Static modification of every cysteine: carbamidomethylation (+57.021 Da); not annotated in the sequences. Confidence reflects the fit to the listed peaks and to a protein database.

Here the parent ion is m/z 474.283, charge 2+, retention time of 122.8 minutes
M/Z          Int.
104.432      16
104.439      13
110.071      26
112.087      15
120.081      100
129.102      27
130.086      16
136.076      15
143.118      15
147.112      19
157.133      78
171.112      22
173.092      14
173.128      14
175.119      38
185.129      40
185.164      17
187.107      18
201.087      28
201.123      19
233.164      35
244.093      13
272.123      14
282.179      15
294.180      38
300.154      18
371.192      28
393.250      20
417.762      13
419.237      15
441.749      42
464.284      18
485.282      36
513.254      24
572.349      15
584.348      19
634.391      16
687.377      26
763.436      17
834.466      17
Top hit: LAEAVAVFK - confident, 99%
Modifications: none; Formula: C45H74N10O12; Calculated mass: 946.5488 Da; Matched intensity: 57%; Bond coverage: 8 of 8; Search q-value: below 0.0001; Precursor neutral mass: 946.551 Da; Order not shown by the fragments: none
Ions assigned:
imm. F	120.08
a2	157.13
b2	185.13
y2	294.18
internal AEAV	371.19
internal AE	201.09
y1-H2O	129.10
internal AV	171.11
y3	393.25
y1	147.11
y4	464.28
internal EAV	300.15
y8	834.47
y7	763.44
y6	634.39
y1-NH3	130.09
internal AV-CO	143.12
y5++	282.18
internal AEA	272.12
internal AE-CO	173.09

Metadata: The sample material stems from Bordetella bronchiseptica. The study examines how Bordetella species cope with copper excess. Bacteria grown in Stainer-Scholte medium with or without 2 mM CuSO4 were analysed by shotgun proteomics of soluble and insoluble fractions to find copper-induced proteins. Experimental condition: material: cells; medium: Stainer-Scholte medium. Proteolysis was carried out with trypsin. Instrument = Q Exactive.